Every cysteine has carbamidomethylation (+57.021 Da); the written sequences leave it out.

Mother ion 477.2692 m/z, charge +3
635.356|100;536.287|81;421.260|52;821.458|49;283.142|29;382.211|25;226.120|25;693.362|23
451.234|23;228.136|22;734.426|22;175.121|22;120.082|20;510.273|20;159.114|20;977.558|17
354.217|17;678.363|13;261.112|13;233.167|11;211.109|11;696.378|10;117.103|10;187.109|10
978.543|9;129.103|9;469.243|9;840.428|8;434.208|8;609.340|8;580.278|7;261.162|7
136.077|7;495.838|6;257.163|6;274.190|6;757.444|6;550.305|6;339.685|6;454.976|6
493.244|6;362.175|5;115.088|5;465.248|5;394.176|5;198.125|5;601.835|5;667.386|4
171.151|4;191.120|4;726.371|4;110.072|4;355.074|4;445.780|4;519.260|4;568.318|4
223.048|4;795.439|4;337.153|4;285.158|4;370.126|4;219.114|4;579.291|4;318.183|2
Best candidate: VQPQGVSVVDFVR (99%)
Modifications: none | Chemical formula: C64H104N18O19 | Theoretical neutral mass: 1428.7725 Da | Intensity explained: 71% | Protein: Elongation factor Ts, mitochondrial (TSFM, P43897) | Observed mass: 1428.786 Da | Residues whose order the peaks leave open: V1-Q2, P3-Q4
Peak annotations:
635.356|100 <y5>;536.287|81 <y4>;421.260|52 <y3>;821.458|49 <y7>;283.142|29 <int PQG>;382.211|25 <int PQGV>;226.120|25 <int QP>;693.362|23 <none>
451.234|23 <none>;228.136|22 <b2>;734.426|22 <y6>;175.121|22 <y1>;120.082|20 <imm(F)>;510.273|20 <b5>;159.114|20 <int VS-CO>;977.558|17 <y9>
354.217|17 <none>;678.363|13 <b7-H2O>;261.112|13 <none>;233.167|11 <none>;211.109|11 <b2-NH3>;696.378|10 <b7>;117.103|10 <none>;187.109|10 <int VS>
978.543|9 <none>;129.103|9 <none>;469.243|9 <int PQGVS>;840.428|8 <none>;434.208|8 <none>;609.340|8 <b6>;580.278|7 <none>;261.162|7 <none>
136.077|7 <none>;495.838|6 <none>;257.163|6 <y2-NH3>;274.190|6 <y2>;757.444|6 <none>;550.305|6 <none>;339.685|6 <none>;454.976|6 <none>
493.244|6 <b5-NH3>;362.175|5 <int VDF>;115.088|5 <none>;465.248|5 <none>;394.176|5 <none>;198.125|5 <int QP-CO>;601.835|5 <y11 2+>;667.386|4 <none>
171.151|4 <none>;191.120|4 <none>;726.371|4 <none>;110.072|4 <none>;355.074|4 <none>;445.780|4 <none>;519.260|4 <y4-NH3>;568.318|4 <int PQGVSV>
223.048|4 <none>;795.439|4 <b8>;337.153|4 <none>;285.158|4 <int QGV>;370.126|4 <none>;219.114|4 <none>;579.291|4 <none>;318.183|2 <y5 2+>

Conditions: Sampled organism(s): Homo sapiens. Fragmentation was carried out by HCD.